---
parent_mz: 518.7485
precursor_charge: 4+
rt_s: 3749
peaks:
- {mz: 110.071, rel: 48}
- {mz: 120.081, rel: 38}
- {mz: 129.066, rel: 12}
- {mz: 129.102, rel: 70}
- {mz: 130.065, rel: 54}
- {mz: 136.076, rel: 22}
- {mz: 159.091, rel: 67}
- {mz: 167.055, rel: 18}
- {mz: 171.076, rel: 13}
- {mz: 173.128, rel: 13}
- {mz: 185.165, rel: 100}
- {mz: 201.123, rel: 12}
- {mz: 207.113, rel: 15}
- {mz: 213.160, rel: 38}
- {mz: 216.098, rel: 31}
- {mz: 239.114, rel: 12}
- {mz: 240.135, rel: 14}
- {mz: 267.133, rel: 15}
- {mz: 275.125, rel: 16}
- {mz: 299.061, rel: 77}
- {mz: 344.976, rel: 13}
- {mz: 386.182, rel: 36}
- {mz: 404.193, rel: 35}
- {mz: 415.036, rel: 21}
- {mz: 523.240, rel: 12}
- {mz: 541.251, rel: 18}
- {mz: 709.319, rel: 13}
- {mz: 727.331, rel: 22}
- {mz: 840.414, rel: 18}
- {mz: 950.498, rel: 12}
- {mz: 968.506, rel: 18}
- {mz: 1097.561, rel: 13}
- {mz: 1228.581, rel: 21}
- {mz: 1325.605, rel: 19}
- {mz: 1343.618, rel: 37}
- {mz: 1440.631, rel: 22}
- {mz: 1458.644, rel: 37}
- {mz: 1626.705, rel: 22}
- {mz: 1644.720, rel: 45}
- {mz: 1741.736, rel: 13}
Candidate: IVTNWDDMEKIWHHTF [99%]
Molecular formula: C96H134N24O26S
Theoretical neutral mass: 2070.9622 Da
Error: +1.3 ppm
Bond coverage: 12 of 15
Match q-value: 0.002
Order not fixed by the main ion series: I1-V2, T3-N4, T15-F16
Peak annotations:
| m/z | ion |
|---|---|
| 110.07 | immonium H |
| 120.08 | immonium F |
| 159.09 | immonium W |
| 173.13 | internal-VT-CO |
| 185.17 | a2 |
| 201.12 | internal-VT |
| 213.16 | b2 |
| 216.10 | internal-TN |
| 239.11 | internal-HT |
| 267.13 | y2 |
| 275.13 | internal-HH |
| 386.18 | y3-H2O |
| 404.19 | y3 |
| 523.24 | y4-H2O |
| 541.25 | y4 |
| 709.32 | y5-H2O |
| 727.33 | y5 |
| 840.41 | y6 |
| 950.50 | y7-H2O |
| 968.51 | y7 |
| 1097.56 | y8 |
| 1228.58 | y9 |
| 1325.61 | y10-H2O |
| 1343.62 | y10 |
| 1440.63 | y11-H2O |
| 1458.64 | y11 |
| 1626.71 | y12-H2O |
| 1644.72 | y12 |
| 1741.74 | y13-NH3 |

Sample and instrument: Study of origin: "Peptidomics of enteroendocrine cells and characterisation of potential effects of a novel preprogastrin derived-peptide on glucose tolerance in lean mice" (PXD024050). Sample source (organism): Mus musculus. Protease treatment was omitted before the peptides were measured. Source instrument: Q Exactive.